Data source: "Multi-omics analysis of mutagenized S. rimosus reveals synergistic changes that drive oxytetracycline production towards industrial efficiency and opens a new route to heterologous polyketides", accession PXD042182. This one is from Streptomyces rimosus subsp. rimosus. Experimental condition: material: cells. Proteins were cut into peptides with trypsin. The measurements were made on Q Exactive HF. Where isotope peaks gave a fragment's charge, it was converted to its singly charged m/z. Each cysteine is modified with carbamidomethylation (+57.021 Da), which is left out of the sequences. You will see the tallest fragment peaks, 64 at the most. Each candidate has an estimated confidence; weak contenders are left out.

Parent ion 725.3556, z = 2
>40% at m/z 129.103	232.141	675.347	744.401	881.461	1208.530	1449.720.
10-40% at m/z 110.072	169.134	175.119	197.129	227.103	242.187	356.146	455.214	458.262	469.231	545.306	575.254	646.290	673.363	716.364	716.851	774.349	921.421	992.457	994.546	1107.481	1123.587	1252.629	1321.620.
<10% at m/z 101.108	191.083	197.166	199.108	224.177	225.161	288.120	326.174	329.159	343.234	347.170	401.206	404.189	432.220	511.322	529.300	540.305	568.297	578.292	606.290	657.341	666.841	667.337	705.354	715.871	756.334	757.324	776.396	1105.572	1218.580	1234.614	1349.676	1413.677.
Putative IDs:
* KLTDAFQAGNGN[Deamidated]GR (confident)
Monoisotopic mass: 1448.7008 Da
Error: -2.9 ppm
Matched intensity: 45%
Bonds covered: 12 of 13
Organism: Streptomyces rimosus
Measured neutral mass: 1448.697 Da
Identified fragments: p+ 1449.72 | y2+ 232.14 | y12+ 1208.53 | y10+ 992.46 | y9+ 921.42 | y7+ 646.29 | y11+ 1107.48 | y13+ 1321.62 | y1+ 175.12 | y8+ 774.35 | y6+ 575.25 | b4+ 458.26 | b2+ 242.19 | p-NH3++ 716.85 | y8-NH3+ 757.32 | b12+ 1218.58 | a1+ 101.11 | y3+ 347.17 | y3-H2O+ 329.16 | internal-TDA 288.12 | b5+ 529.30 | b2-H2O+ 224.18 | b3+ 343.23 | y4+ 404.19 | b2-NH3+ 225.16 | internal-LTDA 401.21